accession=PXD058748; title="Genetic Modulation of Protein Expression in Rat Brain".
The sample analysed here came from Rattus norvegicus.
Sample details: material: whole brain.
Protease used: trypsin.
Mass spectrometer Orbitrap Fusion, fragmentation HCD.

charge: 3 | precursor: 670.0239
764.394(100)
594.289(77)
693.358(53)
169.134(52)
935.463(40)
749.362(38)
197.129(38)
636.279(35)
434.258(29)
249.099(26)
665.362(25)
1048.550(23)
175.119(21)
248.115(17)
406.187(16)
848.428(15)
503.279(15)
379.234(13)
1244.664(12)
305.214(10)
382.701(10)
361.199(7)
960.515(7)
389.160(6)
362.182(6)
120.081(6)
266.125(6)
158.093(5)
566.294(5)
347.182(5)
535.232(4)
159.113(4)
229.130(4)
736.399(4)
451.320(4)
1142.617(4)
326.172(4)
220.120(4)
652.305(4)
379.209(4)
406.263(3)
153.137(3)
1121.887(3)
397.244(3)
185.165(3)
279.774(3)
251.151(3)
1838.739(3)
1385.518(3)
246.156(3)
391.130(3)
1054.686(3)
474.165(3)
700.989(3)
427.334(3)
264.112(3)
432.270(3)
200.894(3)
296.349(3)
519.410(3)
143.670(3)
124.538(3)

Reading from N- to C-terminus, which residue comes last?
Arginine, i.e. R.

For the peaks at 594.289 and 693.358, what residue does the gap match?
The residue matching the gap of 99.069 is valine (V), residue mass 99.068.

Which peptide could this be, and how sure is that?
(tmtpro)-EC(cam)VAPVLSVLTEC(cam)AR 0.99

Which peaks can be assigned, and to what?
158.09 -> y1-NH3+, 169.13 -> internal-PV-CO, 175.12 -> y1+, 197.13 -> internal-PV, 229.13 -> y2-NH3+, 246.16 -> y2+, 305.21 -> cleaved tag, 389.16 -> y3-NH3+, 391.13 -> internal-TEC(cam), 397.24 -> internal-PVLS, 406.19 -> y3+, 406.26 -> a1+, 434.26 -> b1+, 535.23 -> y4+, 566.29 -> a2+, 594.29 -> b2+, 636.28 -> y5+, 665.36 -> a3+, 693.36 -> b3+, 736.40 -> a4+, 749.36 -> y6+, 764.39 -> b4+, 848.43 -> y7+, 935.46 -> y8+, 960.52 -> b6+, 1048.55 -> y9+, 1142.62 -> b8-H2O+, 1244.66 -> y11+

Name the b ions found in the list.
b1, b2, b3, b4 and b6.

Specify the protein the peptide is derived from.
Chaperone Ric-8A (Ric8a, Q80ZG1), residues 328 to 342.

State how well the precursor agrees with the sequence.
The mass error is +2.2 ppm, as the calculated m/z is 670.0224.

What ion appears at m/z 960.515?
m/z 960.515 is due to b6+, that is, the first 6 residues (ECVAPV), charge 1+.